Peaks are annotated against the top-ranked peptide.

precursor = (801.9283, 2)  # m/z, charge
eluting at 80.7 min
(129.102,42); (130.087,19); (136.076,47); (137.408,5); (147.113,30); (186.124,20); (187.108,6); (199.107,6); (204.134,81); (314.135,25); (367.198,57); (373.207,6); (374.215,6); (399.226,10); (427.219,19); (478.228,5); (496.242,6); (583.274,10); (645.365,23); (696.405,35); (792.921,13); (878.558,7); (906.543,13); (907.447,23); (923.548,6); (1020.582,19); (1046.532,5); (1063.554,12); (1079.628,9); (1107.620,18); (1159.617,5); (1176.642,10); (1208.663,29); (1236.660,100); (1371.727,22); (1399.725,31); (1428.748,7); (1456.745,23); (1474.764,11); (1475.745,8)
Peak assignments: y1 (147.113); y2 (204.134); y3 (367.198); y4 (496.242); y5 (583.274); y8 (907.447); y9 (1063.554); y10 (1176.642); y11++ (645.365); b2 (199.107); b3 (314.135); b4 (427.219); b6 (696.405); b8 (906.543); b9 (1020.582); b10 (1107.620); b11 (1236.660); b12 (1399.725); b13 (1456.745); y1-H2O (129.102); y1-NH3 (130.087); y2-H2O (186.124); y2-NH3 (187.108); y4-H2O (478.228); y9-NH3 (1046.532); y10-NH3 (1159.617); a4 (399.226); a10 (1079.628); a11 (1208.663); a12 (1371.727); a13 (1428.748); prec-H2O++ (792.921); Imm-Y (136.076)
Proposed peptide: [Formyl]-LGDILRPLNSEYGK (90%)
Modifications: formylation on the N-terminus | Molecular formula: C71H115N19O23 | Calculated mass: 1601.8413 Da | Explained intensity: 94% | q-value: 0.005 | Measured neutral mass: 1601.842 Da

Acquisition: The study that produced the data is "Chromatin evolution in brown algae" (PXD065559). Sample details: organism: Undaria pinnatifida; medium: Provasoli enriched seawater; extract: acid-extracted histones, in-gel trypsin digest; method: Orbitrap Astral, data-dependent acquisition. Enzyme used for proteolysis: trypsin. The spectra were recorded with HCD fragmentation.